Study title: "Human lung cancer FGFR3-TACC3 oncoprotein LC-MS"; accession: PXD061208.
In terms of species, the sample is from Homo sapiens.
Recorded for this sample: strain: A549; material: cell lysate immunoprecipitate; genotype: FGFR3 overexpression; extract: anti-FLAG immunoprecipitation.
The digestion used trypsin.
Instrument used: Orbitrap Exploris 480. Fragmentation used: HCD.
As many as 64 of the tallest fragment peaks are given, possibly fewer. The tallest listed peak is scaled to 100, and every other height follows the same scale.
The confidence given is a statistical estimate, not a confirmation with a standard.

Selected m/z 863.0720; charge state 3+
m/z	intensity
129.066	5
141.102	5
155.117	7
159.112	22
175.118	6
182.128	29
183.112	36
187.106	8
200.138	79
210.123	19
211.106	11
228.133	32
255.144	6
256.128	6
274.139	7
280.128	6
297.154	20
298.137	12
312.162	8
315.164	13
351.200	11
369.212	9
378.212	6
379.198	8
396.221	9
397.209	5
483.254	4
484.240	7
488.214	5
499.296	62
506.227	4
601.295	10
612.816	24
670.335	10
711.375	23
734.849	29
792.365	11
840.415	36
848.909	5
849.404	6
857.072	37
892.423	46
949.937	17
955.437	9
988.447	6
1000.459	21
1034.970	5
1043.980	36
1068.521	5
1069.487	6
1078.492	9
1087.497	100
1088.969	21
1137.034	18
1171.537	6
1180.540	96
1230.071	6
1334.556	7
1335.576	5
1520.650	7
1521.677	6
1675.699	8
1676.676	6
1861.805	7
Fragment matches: internal VS-CO 159.112, y(1) 175.118, internal VS 187.106, a(2) 200.138, b(2)-H2O 210.123, b(2)-NH3 211.106, b(2) 228.133, y(2)-NH3 255.144, internal SVS-H2O 256.128, internal SVS 274.139, b(3)-H2O 297.154, b(3)-NH3 298.137, y(3)-NH3 312.162, b(3) 315.164, b(4)-H2O 396.221, b(4)-NH3 397.209, b(5)-H2O 483.254, b(5)-NH3 484.240, y(5) 499.296, y(11) 2+ 612.816, y(12) 2+ 670.335, y(7) 711.375, y(13) 2+ 734.849, y(14) 2+ 792.365, y(8) 840.415, y(15) 2+ 848.909, y(15) 2+ isotope 849.404, precursor-H2O 3+ 857.072, y(16) 2+ 892.423, y(17) 2+ 949.937, y(9) 955.437, y(18) 2+ 1000.459, y(19)-H2O 2+ 1034.970, y(19) 2+ 1043.980, y(10) 1068.521, y(20)-H2O 2+ 1078.492, y(20) 2+ 1087.497, y(21) 2+ 1137.034, y(22)-H2O 2+ 1171.537, y(22) 2+ 1180.540, y(23) 2+ 1230.071
Suggested sequence: QVSVSSTDSLDEDRIDEPDGLGPR (prob. 99%)
Formula: C105H171N31O45 | Calculated monoisotopic mass: 2586.2045 Da | Share of listed intensity explained: 80% | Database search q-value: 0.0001 | Species: Homo sapiens | Residues whose order the peaks leave open: P18-D19, G20-P23